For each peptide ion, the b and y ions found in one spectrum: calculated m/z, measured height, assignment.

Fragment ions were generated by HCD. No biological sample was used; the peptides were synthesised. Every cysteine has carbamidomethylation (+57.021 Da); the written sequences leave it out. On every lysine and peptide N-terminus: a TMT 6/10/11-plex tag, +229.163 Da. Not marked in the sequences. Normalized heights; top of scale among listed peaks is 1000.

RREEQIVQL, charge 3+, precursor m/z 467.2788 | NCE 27
132.102	180 "y1"
260.160	70 "y2"
400.732	30 "b4(2+)"
464.762	100 "b5(2+)"
521.304	390 "b6(2+)"
570.838	1000 "b7(2+)"
634.867	770 "b8(2+)"

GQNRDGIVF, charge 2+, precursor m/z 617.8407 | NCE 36
166.086	167 "y1"
265.155	222 "y2"
287.192	111 "b1"
343.201	222 "b4(2+)"
400.714	1000 "b5(2+)"
415.250	139 "b2"
429.225	417 "b6(2+)"
485.767	528 "b7(2+)"
529.293	167 "b3"
535.301	556 "b8(2+)"
685.394	28 "b4"
706.388	56 "y6"
820.431	111 "y7"
857.443	111 "b6"
948.490	83 "y8"
970.527	250 "b7"
1069.595	56 "b8"

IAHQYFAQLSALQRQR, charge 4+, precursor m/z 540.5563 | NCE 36
175.119	384 "y1"
276.179	212 "b3(2+)"
303.178	61 "y2"
340.208	849 "b4(2+)"
343.254	252 "b1"
350.714	20 "y5(2+)"
414.291	758 "b2"
421.740	232 "b5(2+)"
429.749	111 "y7(2+)"
486.291	162 "y8(2+)"
495.274	81 "b6(2+)"
530.792	71 "b7(2+)"
550.320	344 "y9(2+)"
551.350	808 "b3"
585.839	858 "y10(2+)"
587.337	40 "y4"
594.822	40 "b8(2+)"
651.364	71 "b9(2+)"
659.373	1000 "y11(2+)"
679.409	101 "b4"
740.905	849 "y12(2+)"
804.934	182 "y13(2+)"
842.472	131 "b5"

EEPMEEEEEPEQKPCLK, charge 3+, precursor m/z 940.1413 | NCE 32
359.213	210 "b1"
376.276	190 "y1"
488.255	590 "b2"
489.360	40 "y2"
552.354	150 "y5(2+)"
585.308	20 "b3"
616.383	270 "y6(2+)"
649.390	30 "y3"
716.349	70 "b4"
729.431	1000 "y8(2+)"
746.443	770 "y4"
793.952	170 "y9(2+)"
845.391	140 "b5"
858.474	130 "y10(2+)"
922.995	100 "y11(2+)"
974.434	110 "b6"
987.516	90 "y12(2+)"
1036.990	430 "b13(2+)"
1052.038	20 "y13(2+)"
1103.476	70 "b7"
1103.701	60 "y5"
1166.084	340 "y15(2+)"
1222.074	50 "b16(2+)"
1230.606	50 "y16(2+)"
1232.519	90 "b8"
1361.562	170 "b9"
1457.855	60 "y8"

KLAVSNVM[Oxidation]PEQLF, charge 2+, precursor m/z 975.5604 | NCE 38
166.086	170 "y1"
279.170	40 "y2"
407.229	30 "y3"
536.350	1000 "b6(2+)"
585.884	750 "b7(2+)"
587.428	320 "b1"
633.324	60 "y5"
659.402	380 "b8(2+)"
700.512	170 "b2"
771.549	260 "b3"
772.450	30 "b10(2+)"
836.479	10 "b11(2+)"
870.618	220 "b4"
957.650	100 "b5"
1071.693	450 "b6"
1170.761	280 "b7"
1317.797	80 "b8"